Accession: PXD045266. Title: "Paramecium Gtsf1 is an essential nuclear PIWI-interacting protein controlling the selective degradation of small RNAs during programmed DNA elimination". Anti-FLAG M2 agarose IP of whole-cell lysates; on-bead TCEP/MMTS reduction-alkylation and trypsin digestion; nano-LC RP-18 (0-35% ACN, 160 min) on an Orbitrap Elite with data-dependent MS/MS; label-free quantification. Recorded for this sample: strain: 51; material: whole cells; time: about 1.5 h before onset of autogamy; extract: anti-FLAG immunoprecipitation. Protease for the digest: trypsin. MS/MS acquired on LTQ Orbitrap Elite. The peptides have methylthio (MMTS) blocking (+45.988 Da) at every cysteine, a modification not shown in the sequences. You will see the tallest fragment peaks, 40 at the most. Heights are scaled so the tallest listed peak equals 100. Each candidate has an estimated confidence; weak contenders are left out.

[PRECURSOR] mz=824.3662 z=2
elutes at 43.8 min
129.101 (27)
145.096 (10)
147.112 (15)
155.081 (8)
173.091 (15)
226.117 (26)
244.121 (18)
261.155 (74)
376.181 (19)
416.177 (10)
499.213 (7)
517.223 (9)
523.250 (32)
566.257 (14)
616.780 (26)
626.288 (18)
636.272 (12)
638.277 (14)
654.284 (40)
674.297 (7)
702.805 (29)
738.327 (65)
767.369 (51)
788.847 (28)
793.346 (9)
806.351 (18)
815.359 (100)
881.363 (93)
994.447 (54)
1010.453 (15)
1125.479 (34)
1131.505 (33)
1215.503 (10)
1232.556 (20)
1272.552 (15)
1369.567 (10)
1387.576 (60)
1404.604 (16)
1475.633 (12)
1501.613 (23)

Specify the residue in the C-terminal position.
Residue: lysine (K).

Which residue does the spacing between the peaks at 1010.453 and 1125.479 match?
Subtraction gives 115.026, which matches the residue mass of aspartate (D) (115.027).

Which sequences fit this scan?
ATAGDTHLGGEDFDNK, probability 0.99

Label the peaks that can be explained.
129.101  y1-H2O
145.096  a2
147.112  y1
155.081  b2-H2O
173.091  b2
226.117  b3-H2O
261.155  y2
376.181  y3
416.177  b5
499.213  b6-H2O
517.223  b6
523.250  y4
566.257  y10^2
616.780  y11^2
626.288  a7
636.272  b7-H2O
638.277  y5
654.284  b7
674.297  y12^2
702.805  y13^2
738.327  y14^2
767.369  b8
788.847  y15^2
815.359  prec-H2O^2
881.363  y8
994.447  y9
1010.453  b11
1125.479  b12
1131.505  y10
1232.556  y11
1272.552  b13
1369.567  b14-H2O
1387.576  b14
1404.604  y13
1475.633  y14
1501.613  b15